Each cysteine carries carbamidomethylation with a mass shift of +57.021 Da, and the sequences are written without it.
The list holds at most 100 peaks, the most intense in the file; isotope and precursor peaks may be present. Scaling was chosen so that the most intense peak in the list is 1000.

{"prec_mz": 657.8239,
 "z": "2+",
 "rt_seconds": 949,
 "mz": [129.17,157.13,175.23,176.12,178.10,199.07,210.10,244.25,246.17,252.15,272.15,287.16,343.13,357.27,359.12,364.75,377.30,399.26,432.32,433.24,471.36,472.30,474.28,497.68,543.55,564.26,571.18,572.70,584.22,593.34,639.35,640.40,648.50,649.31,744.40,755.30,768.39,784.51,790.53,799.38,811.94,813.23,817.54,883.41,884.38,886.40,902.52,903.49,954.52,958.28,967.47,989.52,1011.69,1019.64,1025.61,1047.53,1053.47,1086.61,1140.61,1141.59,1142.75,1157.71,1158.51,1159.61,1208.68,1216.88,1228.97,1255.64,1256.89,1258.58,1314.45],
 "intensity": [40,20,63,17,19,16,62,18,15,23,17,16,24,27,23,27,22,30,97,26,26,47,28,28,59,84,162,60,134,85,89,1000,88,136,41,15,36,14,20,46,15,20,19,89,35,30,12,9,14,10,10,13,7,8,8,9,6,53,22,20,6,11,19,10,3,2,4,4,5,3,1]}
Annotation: a1 (129.17), y1 (175.23), y3-H2O (343.13), b3 (357.27), y4 (432.32), y4+i (433.24), b11(2+) or y11-H2O(2+) (571.18), parent-H2O(2+) (648.50), b7 (768.39), b8 (883.41), b8+i (884.38)
Possible identities:
- RSIAQPDDAGER (high, 99%)
Formula: C52H87N19O21
Monoisotopic mass: 1313.6324 Da
Bond coverage: 4 of 11
Observed mass: 1313.633 Da
Residues the ladder does not order: R1-I3, A4-D7, A9-E11

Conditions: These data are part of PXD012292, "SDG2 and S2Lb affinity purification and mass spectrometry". The sample material stems from Arabidopsis thaliana. Affinity purification-mass spectrometry was used to identify proteins interacting with the Arabidopsis histone H3K4 methyltransferase SDG2 and the COMPASS-like subunit S2Lb. Immunoprecipitates from myc-SDG2 and S2Lb-GFP expressing seedlings were compared with wild-type seedling controls across biological replicates. Recorded for this sample: material: seedlings; time: 10 days old. Digest: trypsin. Measurements were performed with Orbitrap Fusion as the instrument. MS2 resolution: low (0.5 m/z tolerance).